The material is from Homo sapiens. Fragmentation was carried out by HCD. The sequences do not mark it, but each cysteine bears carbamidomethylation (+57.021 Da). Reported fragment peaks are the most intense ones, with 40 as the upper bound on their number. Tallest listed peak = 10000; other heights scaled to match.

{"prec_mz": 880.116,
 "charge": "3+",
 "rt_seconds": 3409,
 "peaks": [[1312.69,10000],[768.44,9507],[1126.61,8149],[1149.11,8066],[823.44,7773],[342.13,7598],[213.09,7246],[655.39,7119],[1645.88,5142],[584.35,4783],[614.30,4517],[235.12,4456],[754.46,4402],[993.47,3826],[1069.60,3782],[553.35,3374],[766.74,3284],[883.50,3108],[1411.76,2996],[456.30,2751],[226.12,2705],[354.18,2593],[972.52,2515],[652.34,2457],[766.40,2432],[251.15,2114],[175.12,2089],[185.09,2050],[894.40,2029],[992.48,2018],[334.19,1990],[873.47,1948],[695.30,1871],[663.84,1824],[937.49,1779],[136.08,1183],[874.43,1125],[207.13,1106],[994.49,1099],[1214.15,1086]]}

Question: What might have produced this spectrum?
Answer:
1. PDEPQQAQVPHVWGWEVAGAPALR	very strong, 99%

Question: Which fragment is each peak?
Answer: 175.12: y1 +R, 456.30: y4 +PAL, 584.35: y6 +GA, 655.39: y7 +A, 754.46: y8 +V, 883.50: y9 +E, 1069.60: y10 +W, 1126.61: y11 +G, 1312.69: y12 +W, 1411.76: y13 +V, 1645.88: y15 +PH, 823.44: y15^2+, 972.52: y18^2+ +AQV, 1149.11: y21^2+ +PQQ, 213.09: b2 +PD, 342.13: b3 +E, 695.30: b6 +PQQ, 894.40: b8 +AQ, 993.47: b9 +V, 614.30: b11^2+ +PH, 992.48: b17^2+, 766.40: y14-NH3^2+, 185.09: a2, 874.43: prec-NH3^3+, 207.13: int(PH-CO), 226.12: int(PQ), 235.12: int(PH), 334.19: int(VPH), 354.18: int(PQQ)